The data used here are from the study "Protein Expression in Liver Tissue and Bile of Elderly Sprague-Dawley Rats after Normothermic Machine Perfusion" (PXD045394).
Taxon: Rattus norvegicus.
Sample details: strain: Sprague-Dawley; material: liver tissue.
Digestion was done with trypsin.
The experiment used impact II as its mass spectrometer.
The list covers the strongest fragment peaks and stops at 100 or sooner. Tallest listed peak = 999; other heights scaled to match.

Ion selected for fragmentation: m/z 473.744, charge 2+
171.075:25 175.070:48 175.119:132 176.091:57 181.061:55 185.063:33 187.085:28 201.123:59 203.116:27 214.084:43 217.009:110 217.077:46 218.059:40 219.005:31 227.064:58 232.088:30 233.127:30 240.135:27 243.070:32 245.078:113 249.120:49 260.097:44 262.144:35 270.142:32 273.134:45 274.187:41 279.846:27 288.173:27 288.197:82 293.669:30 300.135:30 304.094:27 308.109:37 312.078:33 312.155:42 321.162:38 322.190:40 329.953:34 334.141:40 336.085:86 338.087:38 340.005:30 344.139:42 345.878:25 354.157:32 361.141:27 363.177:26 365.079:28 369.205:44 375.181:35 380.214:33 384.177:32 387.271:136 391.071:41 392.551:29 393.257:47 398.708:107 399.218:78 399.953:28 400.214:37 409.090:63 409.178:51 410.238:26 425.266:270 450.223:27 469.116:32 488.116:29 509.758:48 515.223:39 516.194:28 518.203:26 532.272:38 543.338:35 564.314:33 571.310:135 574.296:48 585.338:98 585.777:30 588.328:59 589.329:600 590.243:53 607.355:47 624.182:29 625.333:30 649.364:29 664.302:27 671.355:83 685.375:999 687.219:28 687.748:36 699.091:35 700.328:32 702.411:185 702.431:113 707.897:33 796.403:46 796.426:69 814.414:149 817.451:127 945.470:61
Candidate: EDLDSLVR
Reliability: 0.99
Mods: none; Calculated monoisotopic mass: 945.4767 Da; Matched intensity: 20%; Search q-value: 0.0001; Species: Rattus norvegicus; Precursor neutral mass: 945.473 Da
Peak identities: y1 = 175.119, b2-H2O = 227.064, b2 = 245.078, y2 = 274.187, y3 = 387.271, y7-H2O 2+ = 400.214, y5 = 589.329, y6 = 702.411